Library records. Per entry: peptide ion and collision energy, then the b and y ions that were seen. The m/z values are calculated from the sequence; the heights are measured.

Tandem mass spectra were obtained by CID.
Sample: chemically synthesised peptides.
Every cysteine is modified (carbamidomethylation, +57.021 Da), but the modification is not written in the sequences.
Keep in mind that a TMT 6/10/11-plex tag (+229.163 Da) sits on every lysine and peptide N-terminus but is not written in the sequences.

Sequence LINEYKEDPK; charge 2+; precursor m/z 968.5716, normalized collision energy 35
343.254 <1> = b1+ / 376.276 <3> = y1+
456.338 <1> = b2+ / 473.328 <62> = y2+
570.381 <2> = b3+ / 588.355 <1> = y3+
699.424 <3> = b4+ / 717.398 <1> = y4+
732.411 <25> = b8++ / 740.906 <1> = y8++
797.448 <1> = y9++ / 862.487 <1> = b5+
1074.656 <1> = y5+ / 1219.745 <2> = b6+
1237.719 <2> = y6+ / 1348.788 <7> = b7+
1366.762 <1> = y7+ / 1463.815 <100> = b8+
1480.805 <2> = y8+ / 1593.889 <2> = y9+

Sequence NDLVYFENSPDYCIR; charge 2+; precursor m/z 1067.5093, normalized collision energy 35
344.213 <6> = b1+ / 448.234 <5> = y3+
459.240 <88> = b2+ / 572.324 <47> = b3+
577.251 <1> = y9++ / 611.297 <100> = y4+
671.393 <61> = b4+ / 726.324 <6> = y5+
823.377 <22> = y6+ / 834.456 <48> = b5+
910.409 <20> = y7+ / 981.524 <22> = b6+
1024.452 <34> = y8+ / 1110.567 <37> = b7+
1153.494 <25> = y9+ / 1224.610 <15> = b8+
1300.563 <37> = y10+ / 1311.642 <21> = b9+
1408.695 <1> = b10+ / 1463.626 <67> = y11+
1523.722 <45> = b11+ / 1562.694 <22> = y12+
1675.778 <35> = y13+ / 1686.785 <4> = b12+
1790.805 <7> = y14+ / 1846.816 <2> = b13+
1959.900 <4> = b14+

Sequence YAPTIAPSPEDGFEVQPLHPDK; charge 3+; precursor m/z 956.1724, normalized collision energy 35
294.681 <1> = y3++ / 363.211 <6> = y4++
376.276 <34> = y1+ / 393.234 <11> = b1+
464.271 <23> = b2+ / 468.279 <19> = y6++
491.303 <6> = y2+ / 561.323 <2> = b3+
581.843 <5> = y8++ / 588.355 <98> = y3+
646.364 <3> = y9++ / 662.371 <12> = b4+
719.898 <3> = y10++ / 725.414 <16> = y4+
748.409 <34> = y11++ / 775.455 <54> = b5+
805.922 <7> = y12++ / 838.498 <6> = y5+
846.492 <100> = b6+ / 918.970 <12> = y14++
935.551 <83> = y6+ / 943.545 <1> = b7+
962.486 <2> = y15++ / 1011.013 <21> = y16++
1030.577 <28> = b8+ / 1046.531 <43> = y17++
1063.610 <7> = y7+ / 1103.073 <1> = y18++
1127.630 <5> = b9+ / 1140.081 <43> = b19++
1153.597 <1> = y19++ / 1162.678 <8> = y8+
1188.607 <1> = b20++ / 1202.123 <33> = y20++
1237.642 <9> = y21++ / 1246.121 <13> = b21++
1256.672 <7> = b10+ / 1291.721 <4> = y9+
1371.699 <18> = b11+ / 1428.721 <3> = b12+
1495.811 <6> = y11+ / 1575.789 <4> = b13+
1704.832 <5> = b14+ / 1803.900 <6> = b15+
1836.933 <2> = y14+ / 1931.959 <10> = b16+

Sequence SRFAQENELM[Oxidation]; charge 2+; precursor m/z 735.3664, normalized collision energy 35
474.759 <14> = b6++ / 596.301 <64> = b8++
652.843 <100> = b9++ / 819.467 <5> = b5+
948.510 <9> = b6+ / 1062.553 <5> = b7+
1191.596 <9> = b8+ / 1304.680 <9> = b9+

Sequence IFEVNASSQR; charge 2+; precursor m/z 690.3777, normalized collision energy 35
303.178 <2> = y2+ / 343.254 <38> = b1+
390.210 <3> = y3+ / 477.242 <8> = y4+
490.323 <18> = b2+ / 548.279 <11> = y5+
619.365 <61> = b3+ / 662.322 <21> = y6+
718.434 <26> = b4+ / 761.390 <50> = y7+
832.477 <29> = b5+ / 890.433 <27> = y8+
903.514 <25> = b6+ / 990.546 <20> = b7+
1037.501 <100> = y9+ / 1077.578 <7> = b8+
1205.636 <14> = b9+

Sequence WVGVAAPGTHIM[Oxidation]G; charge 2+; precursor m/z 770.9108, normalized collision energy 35
316.147 <2> = y6++ / 336.159 <3> = y3+
400.192 <1> = y8++ / 416.250 <10> = b1+
473.218 <7> = y4+ / 485.245 <4> = y10++
515.318 <10> = b2+ / 572.339 <11> = b3+
574.265 <2> = y5+ / 603.335 <51> = b10++
631.287 <2> = y6+ / 659.877 <42> = b11++
671.408 <24> = b4+ / 728.340 <52> = y7+
733.395 <53> = b12++ / 742.445 <37> = b5+
799.377 <8> = y8+ / 813.482 <100> = b6+
870.414 <7> = y9+ / 967.556 <8> = b8+
969.482 <2> = y10+ / 1026.504 <8> = y11+
1068.604 <23> = b9+ / 1125.572 <5> = y12+
1205.663 <7> = b10+